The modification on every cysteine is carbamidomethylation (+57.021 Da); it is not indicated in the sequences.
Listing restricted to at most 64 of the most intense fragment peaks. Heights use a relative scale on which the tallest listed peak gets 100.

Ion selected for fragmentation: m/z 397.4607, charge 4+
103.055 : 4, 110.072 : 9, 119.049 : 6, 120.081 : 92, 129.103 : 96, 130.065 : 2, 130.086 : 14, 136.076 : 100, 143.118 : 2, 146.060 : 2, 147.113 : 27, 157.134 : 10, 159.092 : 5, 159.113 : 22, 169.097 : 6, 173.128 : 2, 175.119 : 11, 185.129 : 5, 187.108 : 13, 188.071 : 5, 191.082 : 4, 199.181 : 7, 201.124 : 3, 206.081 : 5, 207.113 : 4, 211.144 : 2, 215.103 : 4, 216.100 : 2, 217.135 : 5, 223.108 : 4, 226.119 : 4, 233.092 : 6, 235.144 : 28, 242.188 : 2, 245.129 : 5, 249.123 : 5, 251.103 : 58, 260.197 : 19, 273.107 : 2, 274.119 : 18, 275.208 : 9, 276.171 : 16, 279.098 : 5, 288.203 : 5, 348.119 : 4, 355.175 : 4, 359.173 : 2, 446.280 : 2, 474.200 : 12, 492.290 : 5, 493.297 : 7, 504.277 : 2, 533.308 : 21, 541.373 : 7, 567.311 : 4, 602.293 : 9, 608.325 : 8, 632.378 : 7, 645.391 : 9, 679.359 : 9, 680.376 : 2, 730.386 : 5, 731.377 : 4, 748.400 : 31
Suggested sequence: VDYSVFKPFNDKK (90%)
Chemical formula: C75H111N17O21
Calculated mass: 1585.8140 Da
Explained intensity: 52%
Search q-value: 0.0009
Protein: alpha-amylase (gh13-1, Q7S4K0)
Residues: 154-166
Organism: Neurospora crassa
Measured neutral mass: 1585.814 Da
Stretches of unproven order: V1-D2, Y3-K7, P8-F9, N10-D11
Labelled peaks: 136.076 [Y immonium] | 129.103 [y1-H2O] | 120.081 [F immonium] | 748.400 [y6] | 147.113 [y1] | 130.086 [y1-NH3] | 187.108 [a2] | 474.200 [internal PFND] | 275.208 [y2] | 602.293 [internal PFNDK] | 730.386 [y6-H2O] | 731.377 [y6-NH3] | 215.103 [b2] | 504.277 [y4] | 359.173 [internal PFN]

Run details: This one is from Neurospora crassa. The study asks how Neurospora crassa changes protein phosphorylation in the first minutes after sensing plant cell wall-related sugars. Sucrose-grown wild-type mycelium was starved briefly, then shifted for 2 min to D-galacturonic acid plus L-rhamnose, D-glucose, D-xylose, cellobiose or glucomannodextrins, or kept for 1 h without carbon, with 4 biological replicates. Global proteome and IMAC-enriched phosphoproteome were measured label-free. Sample details: strain: FGSC 2489; genotype: wild type; medium: Vogel's salts, pre-grown on 2% sucrose; treatment: D-galacturonic acid + L-rhamnose; dose: 1 mM each; time: 2 minute. The peptides come from proteins digested with trypsin. Data were collected on Q Exactive.